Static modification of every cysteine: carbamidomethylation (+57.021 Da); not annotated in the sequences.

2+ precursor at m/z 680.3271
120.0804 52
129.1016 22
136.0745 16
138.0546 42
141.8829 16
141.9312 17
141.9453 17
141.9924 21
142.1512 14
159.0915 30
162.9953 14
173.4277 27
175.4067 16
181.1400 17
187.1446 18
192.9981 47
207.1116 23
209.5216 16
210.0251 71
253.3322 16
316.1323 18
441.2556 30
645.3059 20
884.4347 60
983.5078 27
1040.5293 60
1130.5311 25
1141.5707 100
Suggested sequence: AM[Oxidation]TGVEQWPYR[Label:13C(6)] 0.99
Formula: C54[13C]6H88N16O18S | Backbone bonds with an ion: 6 of 10 | Source protein: T-complex protein 1 subunit gamma (CCT3, P49368) | Residues: 428-438 | Organism: Homo sapiens | Observed mass: 1358.640 Da | Residues whose order the peaks leave open: A1-M2, E6-W8, P9-Y10
Fragment annotation: y_9+ at 1141.5707 | y_8+ at 1040.5293 | y_6+ at 884.4347 | y_3+ at 441.2556 | Imm-W at 159.0915 | y_7+ at 983.5078 | y_1+ at 181.1400 | Imm-Y at 136.0745

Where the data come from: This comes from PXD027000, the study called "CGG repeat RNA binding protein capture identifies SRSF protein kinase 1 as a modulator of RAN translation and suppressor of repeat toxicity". Species sampled: Homo sapiens. Recorded for this sample: strain: HEK293T; material: cells; extract: FLAG pull-down of PP7-tagged RNA. Protease used: trypsin. Instrument and fragmentation method: Orbitrap Fusion, HCD.